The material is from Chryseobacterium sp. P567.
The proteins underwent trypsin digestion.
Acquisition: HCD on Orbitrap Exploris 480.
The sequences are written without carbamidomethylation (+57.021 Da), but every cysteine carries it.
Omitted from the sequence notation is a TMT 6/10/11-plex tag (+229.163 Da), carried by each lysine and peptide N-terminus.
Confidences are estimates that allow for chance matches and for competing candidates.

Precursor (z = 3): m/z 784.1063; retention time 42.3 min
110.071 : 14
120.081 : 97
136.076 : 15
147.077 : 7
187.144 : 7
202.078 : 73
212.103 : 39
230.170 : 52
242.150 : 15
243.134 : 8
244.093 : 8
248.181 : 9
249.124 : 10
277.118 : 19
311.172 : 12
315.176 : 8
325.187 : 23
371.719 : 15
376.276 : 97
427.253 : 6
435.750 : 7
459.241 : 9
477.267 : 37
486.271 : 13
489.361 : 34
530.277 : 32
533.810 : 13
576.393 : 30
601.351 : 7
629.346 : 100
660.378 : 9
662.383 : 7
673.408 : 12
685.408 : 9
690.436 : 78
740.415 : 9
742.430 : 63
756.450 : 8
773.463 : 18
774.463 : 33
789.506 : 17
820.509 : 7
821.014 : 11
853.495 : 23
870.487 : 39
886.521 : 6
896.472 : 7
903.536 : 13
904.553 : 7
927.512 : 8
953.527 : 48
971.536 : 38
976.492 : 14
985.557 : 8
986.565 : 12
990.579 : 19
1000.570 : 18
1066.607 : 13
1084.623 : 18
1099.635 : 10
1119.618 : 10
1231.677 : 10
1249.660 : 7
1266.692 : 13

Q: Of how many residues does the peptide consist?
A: Residue count: 17.

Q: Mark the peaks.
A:
y1	376.276
y2	489.361
y3	576.393
y4	690.436
y5	789.506
y7	990.579
y8	1119.618
y9	1266.692
b2	459.241
b3	530.277
b4	629.346
b5	742.430
b6	870.487
b7	971.536
b8	1084.623
b9	1231.677
y4-NH3	673.408
y6-NH3	886.521
y9-NH3	1249.660
b7-H2O	953.527
b8-H2O	1066.607
a4	601.351
LQ internal	242.150
FE-CO internal	249.124
FE internal	277.118
Imm-F	120.081
cleaved tag	230.170

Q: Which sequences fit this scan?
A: DNAVLQTIFESNVNSIK
Posterior probability: 99%
Other possibilities: none